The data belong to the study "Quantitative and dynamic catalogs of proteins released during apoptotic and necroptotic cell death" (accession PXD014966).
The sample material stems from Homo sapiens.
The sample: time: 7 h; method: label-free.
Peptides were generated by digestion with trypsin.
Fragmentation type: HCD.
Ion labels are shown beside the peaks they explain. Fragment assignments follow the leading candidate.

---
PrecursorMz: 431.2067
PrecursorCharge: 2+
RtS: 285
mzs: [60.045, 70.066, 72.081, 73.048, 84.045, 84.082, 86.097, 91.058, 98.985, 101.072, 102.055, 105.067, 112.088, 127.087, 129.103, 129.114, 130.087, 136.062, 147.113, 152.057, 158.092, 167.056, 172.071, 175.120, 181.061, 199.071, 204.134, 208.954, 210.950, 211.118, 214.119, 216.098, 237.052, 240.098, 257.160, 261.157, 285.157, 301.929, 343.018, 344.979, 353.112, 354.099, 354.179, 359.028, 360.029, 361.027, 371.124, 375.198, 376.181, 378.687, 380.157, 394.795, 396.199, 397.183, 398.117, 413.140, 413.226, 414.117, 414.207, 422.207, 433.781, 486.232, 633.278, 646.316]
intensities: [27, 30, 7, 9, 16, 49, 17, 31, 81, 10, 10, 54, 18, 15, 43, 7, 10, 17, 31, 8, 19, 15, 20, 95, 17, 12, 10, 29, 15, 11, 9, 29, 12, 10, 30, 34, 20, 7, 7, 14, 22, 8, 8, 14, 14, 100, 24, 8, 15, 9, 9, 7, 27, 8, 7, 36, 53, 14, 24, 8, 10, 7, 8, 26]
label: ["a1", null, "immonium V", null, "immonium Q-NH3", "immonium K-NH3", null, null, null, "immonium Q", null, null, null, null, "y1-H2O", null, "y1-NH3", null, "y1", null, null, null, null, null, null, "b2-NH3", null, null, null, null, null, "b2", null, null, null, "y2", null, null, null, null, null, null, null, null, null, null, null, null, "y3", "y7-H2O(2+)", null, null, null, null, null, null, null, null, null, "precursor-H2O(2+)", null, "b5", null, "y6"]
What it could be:
1. SQGNVDNK, 90%
Chemical formula: C33H56N12O15 | Monoisotopic mass: 860.3988 Da | Share of listed intensity explained: 24% | Backbone bonds with an ion: 4 of 7 | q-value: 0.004 | Source protein: Mortality factor 4-like protein 2 (MORF4L2, Q15014)